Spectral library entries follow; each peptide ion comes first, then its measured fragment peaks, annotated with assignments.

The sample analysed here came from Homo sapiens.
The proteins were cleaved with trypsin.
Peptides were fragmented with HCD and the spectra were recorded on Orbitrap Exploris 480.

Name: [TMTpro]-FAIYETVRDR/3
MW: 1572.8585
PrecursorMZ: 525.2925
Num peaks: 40
110.071 71
112.087 19 immonium R-NH3
115.087 12
116.071 8
120.069 8
120.081 61 immonium F
136.076 100 immonium Y
145.076 7
151.096 9
157.134 8
158.093 16 y1-NH3
175.119 95 y1
230.170 21
233.181 10
270.169 8
290.146 8 y2
305.215 42 intact tag
323.225 12
362.236 9
376.252 8
388.289 19
418.299 9
424.289 9 a1
451.320 32
452.283 30 b1
523.320 50 b2
528.288 8 y4-NH3
619.373 12
629.336 15 y5-NH3
636.404 23 b3
708.874 8
709.879 10
758.379 17 y6-NH3
764.357 10
878.437 12
921.442 30 y7-NH3
938.468 9 y7
1034.527 13 y8-NH3
1062.554 7
1105.565 18 y9-NH3
Match probability: 0.99

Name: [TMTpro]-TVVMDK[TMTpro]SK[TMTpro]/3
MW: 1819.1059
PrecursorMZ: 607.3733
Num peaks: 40
110.071 93
120.081 19
169.134 18
175.119 44
179.170 14
230.170 100
232.177 26
233.180 42
305.215 82 intact tag
323.225 21
378.268 16 a1
388.288 43
406.262 78 b1
451.320 56 y1
477.335 14 a2
485.831 13 y3++
505.330 63 b2
538.352 47 y2
604.399 55 b3
735.440 25 b4
809.520 14
810.519 25
813.531 21
814.532 23
815.535 27
830.493 33
833.001 40
850.466 58 b5
1059.625 13
1060.600 15
1355.774 13
1481.828 14
1497.846 28
1499.843 57
1503.868 15
1504.869 16
1505.866 40
1507.874 47
1509.879 64
1511.875 37
Match probability: 0.99

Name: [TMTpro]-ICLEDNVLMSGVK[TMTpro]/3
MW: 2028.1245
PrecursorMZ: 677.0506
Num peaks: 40
110.071 14
120.081 21
136.076 19
159.092 41
169.097 7
169.134 10
175.119 11
226.664 7
227.067 10 internal ED-H2O
230.077 18 internal DN
230.170 21
233.180 10
245.077 10 internal ED
305.215 24 intact tag
388.288 10
390.304 11 a1
418.299 46 b1
451.320 100 y1
508.340 17
517.366 20
521.308 35 b2
546.289 9
550.388 16 y2
594.304 8
607.410 36 y3
616.435 28
621.424 7
634.392 62 b3
652.330 8
693.372 8
694.442 41 y4
763.434 42 b4
822.417 10
825.482 23 y5
878.461 73 b5
938.568 8 y6
964.506 10 a6
992.504 91 b6
1068.481 11
1091.572 15 b7
Match probability: 0.99

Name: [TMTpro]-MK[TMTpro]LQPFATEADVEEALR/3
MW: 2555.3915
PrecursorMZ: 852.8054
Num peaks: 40
110.071 35
116.071 15
120.081 42 immonium F
136.076 28
175.119 88 y1
227.103 40
230.170 67
233.181 29
305.215 73 intact tag
356.145 20
359.241 23 y3
388.287 24
408.261 21 a1
420.242 29
434.783 25 b2++
436.255 45 b1
451.320 52
477.327 15
488.282 27 y4
491.324 30 b3++
520.288 16
521.290 23
541.356 27
555.353 67 b4++
574.307 19
664.367 35
716.394 76 y6
767.356 68
880.441 24
881.443 24
902.459 29 y8
949.565 15
954.582 20
1109.699 16 b4
1132.549 30 y10
1203.589 19 y11
1205.733 32
1206.736 53
1447.708 100 y13
1674.957 16
Match probability: 0.99